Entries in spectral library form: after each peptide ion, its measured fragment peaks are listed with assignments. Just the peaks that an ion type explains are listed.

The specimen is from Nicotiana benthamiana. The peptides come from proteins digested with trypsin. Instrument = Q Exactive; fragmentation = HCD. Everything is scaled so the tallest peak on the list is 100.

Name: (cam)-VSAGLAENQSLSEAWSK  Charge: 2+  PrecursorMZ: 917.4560
* 171.112|8 "int GL"
* 185.127|5 "int LA"
* 201.123|6 "int SL"
* 216.098|5 "int QS"
* 216.134|13 "a_2"
* 226.118|29 "b_2-H2O"
* 234.144|22 "y_2"
* 242.149|11 "int AGL"
* 243.108|4 "int NQ"
* 244.129|29 "b_2"
* 297.155|33 "b_3-H2O"
* 313.186|8 "int AGLA"
* 315.165|7 "b_3"
* 371.192|4 "int GLAE"
* 372.187|100 "b_4"
* 420.224|20 "y_3"
* 457.275|14 "a_5"
* 485.273|20 "b_5"
* 491.260|20 "y_4"
* 556.310|22 "b_6"
* 566.268|5 "y_10-H2O 2+"
* 620.300|10 "y_5"
* 685.342|6 "b_7"
* 707.334|34 "y_6"
* 820.420|13 "y_7"
* 907.449|29 "y_8"
* 909.437|8 "b_9-H2O"
* 927.459|6 "b_9"
* 1018.481|7 "y_9-NH3"
* 1035.506|16 "y_9"
* 1132.518|5 "y_10-NH3"
* 1149.555|34 "y_10"
* 1260.580|7 "y_11-H2O"
* 1261.582|8 "y_11-NH3"
* 1278.593|39 "y_11"
* 1331.603|5 "y_12-H2O"
* 1332.608|8 "y_12-NH3"
* 1349.634|60 "y_12"
* 1462.723|10 "y_13"
* 1501.746|7 "y_14-H2O"
* 1502.712|7 "y_14-NH3"
* 1519.729|35 "y_14"
* 1590.782|19 "y_15"
* 1591.773|23 "y_15 iso1"
* 1659.807|5 "y_16-H2O"
* 1677.806|11 "y_16"
Match probability: 0.85

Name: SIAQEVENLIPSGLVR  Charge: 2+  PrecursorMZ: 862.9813
* 173.128|13 "a_2"
* 175.119|10 "y_1"
* 183.113|2 "b_2-H2O"
* 183.149|2 "int IP-CO"
* 200.102|7 "int AQ"
* 201.123|17 "b_2"
* 211.144|2 "int IP"
* 228.133|3 "int NL"
* 229.117|2 "int EV"
* 244.092|3 "int EN"
* 258.108|6 "int QE"
* 272.161|5 "b_3"
* 274.188|2 "y_2"
* 329.146|10 "int AQE"
* 357.178|6 "int QEV"
* 382.211|4 "b_4-H2O"
* 400.219|6 "b_4"
* 428.215|3 "int AQEV"
* 511.251|6 "b_5-H2O"
* 529.258|9 "b_5"
* 531.327|2 "y_5"
* 628.377|100 "y_6"
* 718.895|2 "y_13-NH3 2+"
* 739.367|4 "b_7-H2O"
* 741.460|30 "y_7"
* 757.366|3 "b_7"
* 854.548|7 "y_8"
* 871.411|4 "b_8"
* 966.488|3 "b_9-H2O"
* 967.474|4 "b_9-NH3"
* 968.592|18 "y_9"
* 984.501|10 "b_9"
* 1079.613|3 "y_10-H2O"
* 1080.607|4 "y_10-NH3"
* 1097.631|39 "y_10"
* 1179.675|4 "y_11-NH3"
* 1196.696|22 "y_11"
* 1325.745|15 "y_12"
* 1524.839|4 "y_14"
Match probability: 0.99

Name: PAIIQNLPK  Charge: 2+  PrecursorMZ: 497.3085
* 169.097|100 "b_2"
* 226.155|12 "y_2-H2O"
* 244.165|57 "y_2"
* 282.181|32 "b_3"
* 355.234|4 "int IIQ"
* 356.194|26 "int IQN"
* 357.249|7 "y_3"
* 367.270|5 "a_4"
* 395.265|6 "b_4"
* 469.277|21 "int IIQN"
* 599.351|25 "y_5"
* 620.341|10 "b_6-NH3"
* 637.367|16 "b_6"
* 712.435|55 "y_6"
* 750.445|7 "b_7"
* 808.487|6 "y_7-NH3"
* 825.518|59 "y_7"
* 879.531|5 "y_8-NH3"
* 896.555|58 "y_8"
Match probability: 0.99